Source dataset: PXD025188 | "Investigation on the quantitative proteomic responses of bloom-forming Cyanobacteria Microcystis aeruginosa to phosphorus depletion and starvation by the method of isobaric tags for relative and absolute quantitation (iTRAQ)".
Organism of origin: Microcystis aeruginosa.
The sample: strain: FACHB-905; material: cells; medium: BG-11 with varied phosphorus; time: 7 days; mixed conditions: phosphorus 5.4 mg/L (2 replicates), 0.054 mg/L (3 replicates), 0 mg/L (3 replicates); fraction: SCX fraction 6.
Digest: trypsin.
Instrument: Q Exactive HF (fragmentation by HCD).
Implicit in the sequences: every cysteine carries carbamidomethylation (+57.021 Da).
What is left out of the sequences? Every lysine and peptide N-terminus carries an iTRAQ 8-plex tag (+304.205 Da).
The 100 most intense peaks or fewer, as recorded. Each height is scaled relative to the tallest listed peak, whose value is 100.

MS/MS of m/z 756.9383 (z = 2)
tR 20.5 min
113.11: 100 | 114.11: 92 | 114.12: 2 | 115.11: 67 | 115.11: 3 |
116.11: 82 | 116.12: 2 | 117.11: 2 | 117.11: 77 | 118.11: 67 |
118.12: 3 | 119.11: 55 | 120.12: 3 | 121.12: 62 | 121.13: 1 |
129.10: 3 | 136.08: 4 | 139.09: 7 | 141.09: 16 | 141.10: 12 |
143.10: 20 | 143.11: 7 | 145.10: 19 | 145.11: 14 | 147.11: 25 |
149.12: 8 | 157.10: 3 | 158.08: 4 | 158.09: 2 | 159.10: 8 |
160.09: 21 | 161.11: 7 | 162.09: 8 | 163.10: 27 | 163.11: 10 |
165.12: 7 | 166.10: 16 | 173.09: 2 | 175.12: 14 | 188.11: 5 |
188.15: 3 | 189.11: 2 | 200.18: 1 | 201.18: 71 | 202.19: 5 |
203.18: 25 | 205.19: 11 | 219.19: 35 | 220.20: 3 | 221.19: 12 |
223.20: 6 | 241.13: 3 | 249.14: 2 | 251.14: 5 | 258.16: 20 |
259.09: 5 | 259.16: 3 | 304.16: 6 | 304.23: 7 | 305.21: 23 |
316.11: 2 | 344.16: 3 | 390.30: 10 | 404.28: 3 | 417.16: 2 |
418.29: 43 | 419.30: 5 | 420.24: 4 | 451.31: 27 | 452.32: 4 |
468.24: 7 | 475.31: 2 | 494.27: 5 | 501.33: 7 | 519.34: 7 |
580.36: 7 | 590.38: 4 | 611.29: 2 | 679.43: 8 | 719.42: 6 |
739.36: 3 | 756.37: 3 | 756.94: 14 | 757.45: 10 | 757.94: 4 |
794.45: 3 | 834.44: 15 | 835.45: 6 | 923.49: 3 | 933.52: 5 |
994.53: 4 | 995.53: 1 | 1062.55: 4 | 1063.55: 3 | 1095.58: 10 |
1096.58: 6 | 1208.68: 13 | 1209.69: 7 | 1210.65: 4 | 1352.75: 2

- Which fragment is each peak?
  y1 at 451.31, y2 at 580.36, y3 at 679.43, y4 at 794.45, y5 at 923.49, y6 at 994.53, y7 at 1095.58, b1 at 418.29, b2 at 519.34, b3 at 590.38, b4 at 719.42, b5 at 834.44, b6 at 933.52, b7 at 1062.55, b2-H2O at 501.33, a1 at 390.30, int(AED) at 316.11, intact tag at 305.21, reporter ion at 113.11, reporter ion at 114.11, reporter ion at 114.12, reporter ion at 115.11, reporter ion at 115.11, reporter ion at 116.11, reporter ion at 116.12, reporter ion at 117.11, reporter ion at 117.11, reporter ion at 118.11, reporter ion at 118.12, reporter ion at 119.11, reporter ion at 120.12, reporter ion at 121.12, b1 isotope at 419.30, y1 isotope at 452.32, b5 isotope at 835.45, y6 isotope at 995.53, b7 isotope at 1063.55, y7 isotope at 1096.58

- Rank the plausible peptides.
  * ITAEDVEK	99%

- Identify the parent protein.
  Dihydrolipoamide acetyltransferase component of pyruvate dehydrogenase complex (MAE_59640, B0JJ78), residues 153 to 160.

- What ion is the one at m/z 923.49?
  m/z 923.49 represents y5, namely the last 5 residues (EDVEK), charge 1+.